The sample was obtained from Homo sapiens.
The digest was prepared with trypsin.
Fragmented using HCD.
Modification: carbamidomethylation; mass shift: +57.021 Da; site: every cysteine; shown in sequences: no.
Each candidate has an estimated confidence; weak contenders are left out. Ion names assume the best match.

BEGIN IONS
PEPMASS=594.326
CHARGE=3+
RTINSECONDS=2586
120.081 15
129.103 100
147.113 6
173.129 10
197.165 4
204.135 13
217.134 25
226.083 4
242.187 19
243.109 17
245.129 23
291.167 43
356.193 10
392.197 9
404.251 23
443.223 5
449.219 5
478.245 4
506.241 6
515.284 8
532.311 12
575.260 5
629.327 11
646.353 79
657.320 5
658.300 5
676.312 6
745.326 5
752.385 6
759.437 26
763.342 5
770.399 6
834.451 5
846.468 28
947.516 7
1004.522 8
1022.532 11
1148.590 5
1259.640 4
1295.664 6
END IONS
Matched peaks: 147.113 y1+ +K, 204.135 y2+ +G, 291.167 y3+ +S, 404.251 y4+ +I, 532.311 y5+ +Q, 646.353 y6+ +N, 759.437 y7+ +I, 846.468 y8+ +S, 947.516 y9+ +T, 1148.590 y12+ +GGS, 1295.664 y13+ +F, 770.399 y15++ +PF, 242.187 b2+ +LK, 834.451 b8+, 1022.532 b10+ +TS, 129.103 y1-H2O+, 515.284 y5-NH3+, 629.327 y6-NH3+, 1004.522 b10-H2O+, 217.134 internal-PF-CO, 243.109 internal-NQ, 245.129 internal-PF, 356.193 internal-INQ, 392.197 internal-PFF, 443.223 internal-SINQ, 449.219 internal-PFFG, 506.241 internal-PFFGG, 120.081 immonium F
Putative peptide: LKPFFGGSTSINQISGK
Match confidence: high
Other contenders: none
Monoisotopic mass: 1779.9519 Da | Explained intensity: 89% | Backbone bonds with an ion: 12 of 16 | Protein: Oxysterol-binding protein-related protein 5 (OSBPL5, Q9H0X9) | Taxon: Homo sapiens | Neutral mass: 1779.956 Da